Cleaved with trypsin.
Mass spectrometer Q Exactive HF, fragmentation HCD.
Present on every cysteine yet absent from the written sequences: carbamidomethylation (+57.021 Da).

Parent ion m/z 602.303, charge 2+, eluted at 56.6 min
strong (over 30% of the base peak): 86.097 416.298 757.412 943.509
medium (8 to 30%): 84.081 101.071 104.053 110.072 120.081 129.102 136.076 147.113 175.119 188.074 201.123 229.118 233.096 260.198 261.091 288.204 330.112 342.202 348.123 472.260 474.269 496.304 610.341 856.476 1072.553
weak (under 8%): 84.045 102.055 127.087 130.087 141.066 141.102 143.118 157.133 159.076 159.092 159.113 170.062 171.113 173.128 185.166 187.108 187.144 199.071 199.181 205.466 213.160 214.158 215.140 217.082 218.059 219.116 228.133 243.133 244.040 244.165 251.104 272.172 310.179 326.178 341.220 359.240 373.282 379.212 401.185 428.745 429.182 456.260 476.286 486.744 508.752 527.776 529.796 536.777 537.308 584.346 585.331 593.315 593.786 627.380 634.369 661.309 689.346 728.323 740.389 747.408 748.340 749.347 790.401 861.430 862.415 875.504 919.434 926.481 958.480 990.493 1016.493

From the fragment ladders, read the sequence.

With a charge of 2+, the precursor at m/z 602.303 amounts to 1202.591 Da as a neutral molecule.

y ions, from the C-terminus, starting at water plus a proton (19.018):
y1 175.119: +156.101 = R
y2 288.204: +113.085 = L/I
y3 359.240: +71.036 = A
y4 496.304: +137.064 = H
y5 610.341: +114.037 = N
y6 757.412: +147.071 = F
y7 856.476: +99.064 = V
y8 943.509: +87.033 = S
y9 1072.553: +129.044 = E
From the final y ion to the full peptide (MH+): 131.05 = M

b ions: N-terminus first, starting mass one proton (1.007):
b2 261.091: +260.084 = a gap consistent with E + M
b3 348.123: +87.032 = S

We match the spectrum to MESVFNHAIR, calculated mass 1202.587 Da. The steps do not tell L from I, so the letters chosen there are not shown by the ladders.

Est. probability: 0.99
Fragment matches: 175.119 is y1; 288.204 is y2; 359.240 is y3; 496.304 is y4; 610.341 is y5; 757.412 is y6; 379.212 is y6++; 856.476 is y7; 428.745 is y7++; 943.509 is y8; 472.260 is y8++; 1072.553 is y9; 536.777 is y9++; 261.091 is b2; 348.123 is b3; 593.315 is y5-NH3; 740.389 is y6-NH3; 926.481 is y8-NH3; 527.776 is y9-H2O++; 330.112 is b3-H2O; 429.182 is b4-H2O; 233.096 is a2; 593.786 is precursor-NH3++; 159.113 is int. SV-CO; 187.108 is int. SV; 199.071 is int. ES-H2O; 217.082 is int. ES; 84.045 is E-H2O immonium; 86.097 is L/I immonium; 102.055 is E immonium; 104.053 is M immonium; 110.072 is H immonium; 120.081 is F immonium